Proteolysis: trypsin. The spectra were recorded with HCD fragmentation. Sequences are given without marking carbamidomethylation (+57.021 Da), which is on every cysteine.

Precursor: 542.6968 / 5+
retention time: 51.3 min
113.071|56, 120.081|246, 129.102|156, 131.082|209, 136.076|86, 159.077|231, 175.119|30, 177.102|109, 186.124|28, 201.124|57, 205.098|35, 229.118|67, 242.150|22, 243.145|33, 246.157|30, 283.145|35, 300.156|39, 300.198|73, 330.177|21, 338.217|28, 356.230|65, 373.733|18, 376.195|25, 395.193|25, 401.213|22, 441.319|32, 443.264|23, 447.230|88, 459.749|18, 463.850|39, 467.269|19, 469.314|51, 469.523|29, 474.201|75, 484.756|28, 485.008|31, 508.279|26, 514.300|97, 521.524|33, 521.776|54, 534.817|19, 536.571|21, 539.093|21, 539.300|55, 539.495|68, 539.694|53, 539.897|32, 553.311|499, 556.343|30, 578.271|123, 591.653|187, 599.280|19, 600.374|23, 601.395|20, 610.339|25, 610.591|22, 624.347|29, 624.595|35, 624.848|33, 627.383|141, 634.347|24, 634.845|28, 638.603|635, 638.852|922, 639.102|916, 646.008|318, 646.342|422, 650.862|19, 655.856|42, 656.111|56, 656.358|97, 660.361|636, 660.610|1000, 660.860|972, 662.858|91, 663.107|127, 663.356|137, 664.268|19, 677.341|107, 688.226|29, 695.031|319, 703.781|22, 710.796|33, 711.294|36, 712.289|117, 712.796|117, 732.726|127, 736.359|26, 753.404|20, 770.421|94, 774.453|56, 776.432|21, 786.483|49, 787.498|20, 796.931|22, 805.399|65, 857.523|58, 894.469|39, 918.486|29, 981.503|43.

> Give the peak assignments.
553.311 y(15)(3+), 646.342 y(17)(3+) 13C, 695.031 y(18)(3+), 646.008 y(17)(3+), 120.081 Imm-F, 159.077 b(2), 131.082 a(2), 591.653 y(16)(3+), 627.383 b(7), 732.726 y(19)(3+), 578.271 y(5), 677.341 y(6), 514.300 b(6), 770.421 y(20)(3+), 447.230 y(4), 136.076 Imm-Y, 805.399 y(7), 356.230 int. GGKL, 774.453 b(8), 469.314 int. VKLQ, 243.145 int. GGK, 175.119 y(1), 918.486 y(8), 376.195 y(3), 401.213 b(5), 330.177 int. SGGK, 539.093 precursor-18(5+), 459.749 y(8)(2+)

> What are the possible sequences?
ASGGKLIFYDLRGEGVKLQVMANSR
Assignment confidence: 99%

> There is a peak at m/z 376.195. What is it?
mz=376.195; ion=y(3); description=the last 3 residues (NSR), charge 1+

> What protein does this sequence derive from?
Lysine--tRNA ligase (KARS1, Q15046), residues 137 to 161.

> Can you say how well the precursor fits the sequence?
Theoretical m/z = 542.6959, thus error = +1.6 ppm.